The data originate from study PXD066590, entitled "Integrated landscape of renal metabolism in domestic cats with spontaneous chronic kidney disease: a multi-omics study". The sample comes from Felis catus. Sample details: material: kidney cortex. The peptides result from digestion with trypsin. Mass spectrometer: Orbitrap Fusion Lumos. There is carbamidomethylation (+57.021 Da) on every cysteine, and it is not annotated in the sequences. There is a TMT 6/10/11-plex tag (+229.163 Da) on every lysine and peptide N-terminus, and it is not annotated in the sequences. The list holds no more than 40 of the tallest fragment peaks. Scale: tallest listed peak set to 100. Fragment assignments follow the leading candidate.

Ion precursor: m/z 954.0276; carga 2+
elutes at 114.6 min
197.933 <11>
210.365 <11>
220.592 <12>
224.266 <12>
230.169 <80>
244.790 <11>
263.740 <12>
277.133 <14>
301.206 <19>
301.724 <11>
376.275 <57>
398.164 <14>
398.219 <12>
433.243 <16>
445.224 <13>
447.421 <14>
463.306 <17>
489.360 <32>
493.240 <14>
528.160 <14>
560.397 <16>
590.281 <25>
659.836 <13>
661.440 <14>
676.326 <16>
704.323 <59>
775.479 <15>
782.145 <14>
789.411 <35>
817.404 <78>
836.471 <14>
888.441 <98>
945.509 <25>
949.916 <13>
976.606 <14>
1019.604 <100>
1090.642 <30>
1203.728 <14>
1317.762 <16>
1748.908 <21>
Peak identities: 1019.604 is y7; 888.441 is b6; 230.169 is intact tag; 817.404 is b5; 704.323 is b4; 376.275 is y1; 789.411 is a5; 489.360 is y2; 1090.642 is y8; 945.509 is p-NH3++; 590.281 is b3; 301.206 is b1; 433.243 is a2; 560.397 is y3; 1317.762 is y10; 676.326 is a4; 775.479 is y5; 1203.728 is y9; 661.440 is y4
Likeliest peptide: ACENLAPFNTALK, probability 99%
PTMs: only the fixed ones | Monoisotopic mass: 1906.0388 Da | Intensity explained: 73% | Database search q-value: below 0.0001 | Source protein: Aminoacyl tRNA synthase complex-interacting multifunctional protein 2 (AIMP2, A0ABI7WM67) | Residues: 305-317 | Species: Felis catus | Measured neutral mass: 1906.041 Da | Order taken from the database: C2-E3, P7-F8